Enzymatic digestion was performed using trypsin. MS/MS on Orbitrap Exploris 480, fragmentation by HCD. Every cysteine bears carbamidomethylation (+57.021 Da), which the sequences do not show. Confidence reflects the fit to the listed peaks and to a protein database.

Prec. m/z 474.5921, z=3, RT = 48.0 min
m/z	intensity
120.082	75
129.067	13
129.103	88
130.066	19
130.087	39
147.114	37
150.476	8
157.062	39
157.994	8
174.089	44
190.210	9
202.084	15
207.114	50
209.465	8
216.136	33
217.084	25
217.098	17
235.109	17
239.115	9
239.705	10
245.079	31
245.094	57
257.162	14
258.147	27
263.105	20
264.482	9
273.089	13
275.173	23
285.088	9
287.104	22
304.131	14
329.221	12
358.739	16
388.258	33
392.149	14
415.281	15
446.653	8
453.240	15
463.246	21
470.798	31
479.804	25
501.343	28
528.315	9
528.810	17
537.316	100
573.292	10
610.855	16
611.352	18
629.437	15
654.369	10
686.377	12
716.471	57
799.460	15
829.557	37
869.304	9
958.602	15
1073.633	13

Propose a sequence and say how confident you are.
NSFDELSKIIQK
Estimated confidence: 0.99
Lower-ranked matches: nothing close

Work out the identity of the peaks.
537.32 → y9^2
129.10 → y1-18
120.08 → imm F
716.47 → y6
207.11 → int(SF-28)
174.09 → a2
130.09 → y1-17
829.56 → y7
147.11 → y1
388.26 → y3
216.14 → int(SK)
245.08 → int(DE)
470.80 → y8-18^2
501.34 → y4
258.15 → y2-17
479.80 → y8^2
217.08 → int(DE-28)
275.17 → y2
263.11 → int(FD)
611.35 → y10^2 isotope
235.11 → int(SF)
217.10 → int(SF-18)
610.86 → y10^2
358.74 → y6^2
958.60 → y8
202.08 → b2
629.44 → y5
415.28 → y7^2
257.16 → y2-18
392.15 → int(FDE)
1073.63 → y9
329.22 → int(LSK)
654.37 → y11^2
528.32 → y9-18^2

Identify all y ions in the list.
y1, y2, y3, y4, y5, y6, y7, y8, y9, y10 and y11.

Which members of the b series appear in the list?
b2.